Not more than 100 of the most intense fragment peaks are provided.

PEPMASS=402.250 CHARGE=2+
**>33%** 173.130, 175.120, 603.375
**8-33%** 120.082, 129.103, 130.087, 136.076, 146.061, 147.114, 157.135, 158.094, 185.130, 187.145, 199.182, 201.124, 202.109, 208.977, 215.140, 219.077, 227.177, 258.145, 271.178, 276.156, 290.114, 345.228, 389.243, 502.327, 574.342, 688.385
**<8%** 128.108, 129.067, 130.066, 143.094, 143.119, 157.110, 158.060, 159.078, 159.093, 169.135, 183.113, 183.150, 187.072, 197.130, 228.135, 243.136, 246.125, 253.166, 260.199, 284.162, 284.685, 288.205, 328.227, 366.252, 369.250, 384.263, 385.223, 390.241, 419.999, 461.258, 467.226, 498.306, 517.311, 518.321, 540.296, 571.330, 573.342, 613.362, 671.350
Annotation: y1-H2O (129.103) | y1-NH3 (130.087) | y1 (147.114) | a2 (173.130) | b2-H2O (183.113) | b2 (201.124) | y2-H2O (258.145) | y2 (276.156) | b3-H2O (284.162) | internal LTL (328.227) | y3 (389.243) | y4 (502.327) | y5 (603.375)
First choice: SLTLLEK
ID confidence: 0.95
Modifications: none | Bond coverage: 5 of 6 | Neutral mass: 802.485 Da | Order not fixed by the main ion series: S1-L2

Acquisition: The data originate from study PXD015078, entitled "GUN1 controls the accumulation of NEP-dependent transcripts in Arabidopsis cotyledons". Derived from Arabidopsis thaliana. The sample: strain: Col-0; genotype: wild type; material: seedlings (cotyledons); treatment: lincomycin; time: 6 days after sowing; extract: soluble protein fraction. Protein digestion was performed with trypsin. Instrument of acquisition: Q Exactive.